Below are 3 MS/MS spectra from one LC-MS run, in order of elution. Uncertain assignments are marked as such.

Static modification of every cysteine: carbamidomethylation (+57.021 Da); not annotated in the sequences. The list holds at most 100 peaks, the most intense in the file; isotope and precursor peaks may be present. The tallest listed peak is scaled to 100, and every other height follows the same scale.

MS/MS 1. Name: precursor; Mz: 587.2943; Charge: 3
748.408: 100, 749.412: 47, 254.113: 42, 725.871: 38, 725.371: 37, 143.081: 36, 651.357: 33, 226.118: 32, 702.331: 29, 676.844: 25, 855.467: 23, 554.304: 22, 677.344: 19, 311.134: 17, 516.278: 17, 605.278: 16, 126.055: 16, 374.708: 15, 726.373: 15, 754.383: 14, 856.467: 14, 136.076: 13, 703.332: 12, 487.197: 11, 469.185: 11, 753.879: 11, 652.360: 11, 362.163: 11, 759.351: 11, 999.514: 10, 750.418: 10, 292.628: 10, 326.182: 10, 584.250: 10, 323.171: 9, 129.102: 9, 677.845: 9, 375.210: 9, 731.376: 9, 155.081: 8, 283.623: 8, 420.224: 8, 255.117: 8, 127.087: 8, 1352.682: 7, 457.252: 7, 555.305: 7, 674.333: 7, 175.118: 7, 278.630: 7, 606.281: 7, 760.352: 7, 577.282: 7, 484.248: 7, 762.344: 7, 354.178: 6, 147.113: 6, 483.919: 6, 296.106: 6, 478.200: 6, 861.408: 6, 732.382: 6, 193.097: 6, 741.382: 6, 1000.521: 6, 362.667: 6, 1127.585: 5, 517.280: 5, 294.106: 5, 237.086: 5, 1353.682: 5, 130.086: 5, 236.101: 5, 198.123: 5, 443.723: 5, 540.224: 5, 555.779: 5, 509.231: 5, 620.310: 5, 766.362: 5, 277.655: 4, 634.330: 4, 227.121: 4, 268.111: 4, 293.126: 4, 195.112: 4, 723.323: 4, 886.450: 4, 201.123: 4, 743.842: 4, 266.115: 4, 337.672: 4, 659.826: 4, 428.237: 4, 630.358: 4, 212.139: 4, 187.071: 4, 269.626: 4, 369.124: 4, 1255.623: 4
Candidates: unidentified
Measured neutral mass: 1758.861 Da

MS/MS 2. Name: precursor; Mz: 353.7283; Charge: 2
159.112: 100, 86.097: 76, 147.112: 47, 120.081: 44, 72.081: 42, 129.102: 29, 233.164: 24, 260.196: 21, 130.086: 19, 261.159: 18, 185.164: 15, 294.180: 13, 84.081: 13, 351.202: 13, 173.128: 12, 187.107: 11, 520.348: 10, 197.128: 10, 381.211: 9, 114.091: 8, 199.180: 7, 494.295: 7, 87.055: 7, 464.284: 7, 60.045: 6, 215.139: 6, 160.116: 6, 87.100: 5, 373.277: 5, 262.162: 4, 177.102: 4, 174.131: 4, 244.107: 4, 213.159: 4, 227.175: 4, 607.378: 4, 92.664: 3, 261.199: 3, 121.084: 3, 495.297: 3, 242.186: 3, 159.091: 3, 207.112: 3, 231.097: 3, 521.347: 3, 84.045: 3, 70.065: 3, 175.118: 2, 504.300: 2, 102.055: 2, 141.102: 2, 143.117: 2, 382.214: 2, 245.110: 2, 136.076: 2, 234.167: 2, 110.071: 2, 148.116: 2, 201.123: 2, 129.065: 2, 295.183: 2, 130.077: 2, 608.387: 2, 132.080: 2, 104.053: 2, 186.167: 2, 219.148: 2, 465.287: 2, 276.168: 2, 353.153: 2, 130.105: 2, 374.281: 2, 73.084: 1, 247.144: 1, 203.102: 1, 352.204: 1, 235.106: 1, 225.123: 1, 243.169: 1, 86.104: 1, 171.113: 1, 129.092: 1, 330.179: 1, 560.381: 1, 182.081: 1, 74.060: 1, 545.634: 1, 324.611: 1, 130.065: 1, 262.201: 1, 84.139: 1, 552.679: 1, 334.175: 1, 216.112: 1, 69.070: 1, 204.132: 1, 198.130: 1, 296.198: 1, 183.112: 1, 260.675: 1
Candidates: no reliable match
Measured neutral mass: 705.442 Da

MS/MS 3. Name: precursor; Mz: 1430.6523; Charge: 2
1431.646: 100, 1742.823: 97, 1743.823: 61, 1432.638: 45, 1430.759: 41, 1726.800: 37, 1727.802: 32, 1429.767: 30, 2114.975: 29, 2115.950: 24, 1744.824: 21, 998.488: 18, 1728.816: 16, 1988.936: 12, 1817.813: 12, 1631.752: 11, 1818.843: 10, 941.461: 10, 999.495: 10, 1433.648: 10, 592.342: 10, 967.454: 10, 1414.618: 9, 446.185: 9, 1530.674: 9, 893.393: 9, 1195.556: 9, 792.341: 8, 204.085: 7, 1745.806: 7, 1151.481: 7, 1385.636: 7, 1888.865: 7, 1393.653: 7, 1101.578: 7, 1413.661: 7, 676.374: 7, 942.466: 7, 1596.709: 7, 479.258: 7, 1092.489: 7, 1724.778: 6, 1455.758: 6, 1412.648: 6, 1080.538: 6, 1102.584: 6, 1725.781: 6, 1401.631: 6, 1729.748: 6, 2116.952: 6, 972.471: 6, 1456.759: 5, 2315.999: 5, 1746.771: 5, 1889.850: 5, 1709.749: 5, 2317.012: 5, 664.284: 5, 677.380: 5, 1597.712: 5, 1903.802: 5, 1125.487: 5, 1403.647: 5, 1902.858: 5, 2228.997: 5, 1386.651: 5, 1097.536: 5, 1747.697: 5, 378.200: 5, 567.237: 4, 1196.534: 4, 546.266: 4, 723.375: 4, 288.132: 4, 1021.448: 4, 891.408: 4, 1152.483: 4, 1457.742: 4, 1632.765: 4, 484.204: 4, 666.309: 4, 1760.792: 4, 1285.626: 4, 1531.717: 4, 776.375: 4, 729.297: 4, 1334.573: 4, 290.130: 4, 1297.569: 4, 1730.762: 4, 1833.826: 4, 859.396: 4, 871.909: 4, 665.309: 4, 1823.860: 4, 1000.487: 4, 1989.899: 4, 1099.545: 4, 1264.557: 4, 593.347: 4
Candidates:
* WMQVSNPEAGETVPGGQAQTGASTES(fo)GR | 30%
* WMQVSNPEAGETVPGGQAQTGAS(fo)TESGR | 30%
* WMQVSNPEAGETVPGGQAQTGAST(fo)ESGR | 20%
The doubt is over which residue is modified.
Protein match: Cornulin (CRNN, Q9UBG3); Taxon: Homo sapiens; Measured neutral mass: 2859.290 Da
Assigned peaks for the first candidate:
290.130: a2
446.185: b3
484.204: internal-PEAGE
664.284: y6
729.297: b6-NH3
792.341: y8
871.909: y18-H2O++
893.393: y9
1021.448: y10
1092.489: y11
1334.573: y14
1414.618: y15-NH3
1631.752: y17
1632.765: y17 13C
1760.792: y18
1817.813: y19
1888.865: y20
2114.975: y22
2228.997: y23
2315.999: y24
2317.012: y24 13C

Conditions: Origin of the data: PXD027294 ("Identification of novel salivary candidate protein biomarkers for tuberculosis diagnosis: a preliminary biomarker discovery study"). Organism(s): Homo sapiens. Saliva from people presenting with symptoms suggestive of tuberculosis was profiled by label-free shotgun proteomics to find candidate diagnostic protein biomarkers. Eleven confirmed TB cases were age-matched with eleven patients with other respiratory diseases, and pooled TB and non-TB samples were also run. The sample: material: saliva. Proteolysis was carried out with trypsin. Fragment spectra were generated by HCD and measured on Q Exactive.